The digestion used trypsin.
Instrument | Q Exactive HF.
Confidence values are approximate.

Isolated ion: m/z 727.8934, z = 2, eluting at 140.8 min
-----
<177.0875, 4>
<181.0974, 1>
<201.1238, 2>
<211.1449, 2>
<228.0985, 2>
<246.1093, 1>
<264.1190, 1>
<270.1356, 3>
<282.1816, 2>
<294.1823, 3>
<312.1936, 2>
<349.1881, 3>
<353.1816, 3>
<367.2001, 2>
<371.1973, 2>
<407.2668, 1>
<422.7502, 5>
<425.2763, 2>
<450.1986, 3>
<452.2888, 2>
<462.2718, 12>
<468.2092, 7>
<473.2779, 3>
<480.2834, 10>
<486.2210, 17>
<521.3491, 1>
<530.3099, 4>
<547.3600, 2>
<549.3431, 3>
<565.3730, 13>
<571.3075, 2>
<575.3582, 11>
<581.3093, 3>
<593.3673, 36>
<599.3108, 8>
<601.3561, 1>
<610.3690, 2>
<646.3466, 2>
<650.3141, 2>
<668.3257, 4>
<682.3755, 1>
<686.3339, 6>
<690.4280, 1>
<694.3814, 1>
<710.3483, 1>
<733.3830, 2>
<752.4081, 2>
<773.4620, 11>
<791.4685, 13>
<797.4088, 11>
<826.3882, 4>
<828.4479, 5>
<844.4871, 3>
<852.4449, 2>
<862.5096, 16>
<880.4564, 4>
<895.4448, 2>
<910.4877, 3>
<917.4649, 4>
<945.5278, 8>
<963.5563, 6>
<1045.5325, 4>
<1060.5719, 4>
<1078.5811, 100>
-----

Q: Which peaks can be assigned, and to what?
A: y2 +SA at 177.0875, y3 +S at 264.1190, b2 +LP at 211.1449, b3 +A at 282.1816, b5 +PT at 480.2834, b6 +I at 593.3673, b8 +PT at 791.4685, b9 +A at 862.5096, b10 +T at 963.5563, b11 +D at 1078.5811, y3-H2O at 246.1093, b5-H2O at 462.2718, b6-H2O at 575.3582, b8-H2O at 773.4620, b9-H2O at 844.4871, b11-H2O at 1060.5719, a5 at 452.2888, a6 at 565.3730, internal-LS at 201.1238, internal-PTI-H2O at 294.1823, internal-PTI at 312.1936, internal-PAPT at 367.2001, internal-PTATD at 486.2210

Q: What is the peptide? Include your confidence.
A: LPAPTIPTATDLSSA
Reliability: confident